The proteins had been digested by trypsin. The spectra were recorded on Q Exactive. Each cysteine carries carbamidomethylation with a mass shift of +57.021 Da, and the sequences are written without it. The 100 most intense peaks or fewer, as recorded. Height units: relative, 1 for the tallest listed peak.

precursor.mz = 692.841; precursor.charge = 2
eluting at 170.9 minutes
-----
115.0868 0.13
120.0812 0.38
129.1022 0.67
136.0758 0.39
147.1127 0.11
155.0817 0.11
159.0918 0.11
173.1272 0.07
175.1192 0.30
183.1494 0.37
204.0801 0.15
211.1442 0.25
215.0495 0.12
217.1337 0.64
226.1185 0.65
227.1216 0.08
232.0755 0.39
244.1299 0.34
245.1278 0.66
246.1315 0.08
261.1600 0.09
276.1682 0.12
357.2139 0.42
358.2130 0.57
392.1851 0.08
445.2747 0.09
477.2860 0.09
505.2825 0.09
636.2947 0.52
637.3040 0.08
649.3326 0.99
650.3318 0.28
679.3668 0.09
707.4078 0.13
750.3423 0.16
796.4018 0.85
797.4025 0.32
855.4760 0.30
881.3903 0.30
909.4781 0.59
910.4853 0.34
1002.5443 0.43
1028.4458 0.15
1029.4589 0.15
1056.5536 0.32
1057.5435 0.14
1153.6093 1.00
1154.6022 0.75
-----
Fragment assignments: 175.12 is y1; 276.17 is y2; 649.33 is y5; 796.40 is y6; 909.48 is y7; 1056.55 is y8; 1153.61 is y9; 232.08 is b2; 204.08 is a2; 358.21 is PFL internal; 505.28 is PFLF internal; 120.08 is imm F; 650.33 is y5 13C; 797.40 is y6 13C; 910.49 is y7 13C
Match: ACPFLFPFETR [99%]
Molecular formula: C66H93N15O16S; Share of listed intensity explained: 43%; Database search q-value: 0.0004; Neutral mass: 1383.667 Da; Order taken from the database: A1-C2, P7-E9